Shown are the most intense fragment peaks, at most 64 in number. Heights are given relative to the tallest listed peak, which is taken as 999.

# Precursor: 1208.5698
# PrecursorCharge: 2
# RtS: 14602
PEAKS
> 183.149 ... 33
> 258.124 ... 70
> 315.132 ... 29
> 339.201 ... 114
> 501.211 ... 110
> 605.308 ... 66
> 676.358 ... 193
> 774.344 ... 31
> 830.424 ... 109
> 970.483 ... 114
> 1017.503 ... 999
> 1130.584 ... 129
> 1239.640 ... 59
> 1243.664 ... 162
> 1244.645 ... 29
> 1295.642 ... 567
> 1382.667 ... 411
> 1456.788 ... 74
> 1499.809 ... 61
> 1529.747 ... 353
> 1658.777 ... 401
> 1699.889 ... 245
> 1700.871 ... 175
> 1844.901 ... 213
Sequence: AWQDASVEFSPEVFFAQAQMK
Match probability: 0.99
Alternatives: n/a
Modifications: none
Chemical formula: C111H158N26O33S
Share of listed intensity explained: 53%
Backbone bonds with an ion: 10 of 20
Protein's organism: Pseudomonas putida
Measured neutral mass: 2415.125 Da
Order taken from the database: A1-W2, Q3-D4, S6-V7, P11-V13, Q17-K21
Interpreted peaks: y5 = 605.308, y6 = 676.358, y8 = 970.483, y11 = 1295.642, y12 = 1382.667, y13 = 1529.747, y14 = 1658.777, y16 = 1844.901, b2 = 258.124, b4 = 501.211, QDA internal = 315.132

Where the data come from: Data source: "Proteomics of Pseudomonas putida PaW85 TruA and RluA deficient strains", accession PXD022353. Sample source (organism): Pseudomonas putida KT2440. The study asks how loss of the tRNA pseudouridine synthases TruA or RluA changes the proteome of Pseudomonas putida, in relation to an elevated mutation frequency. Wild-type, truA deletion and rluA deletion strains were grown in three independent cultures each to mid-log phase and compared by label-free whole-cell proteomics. Conditions of this sample: strain: PaW85 (KT2440 isogenic); material: whole cells; genotype: rluA deletion; medium: M9 glucose + casamino acids; time: mid-log phase. Digestion was done with trypsin. Mass spectrometer: LTQ Orbitrap XL.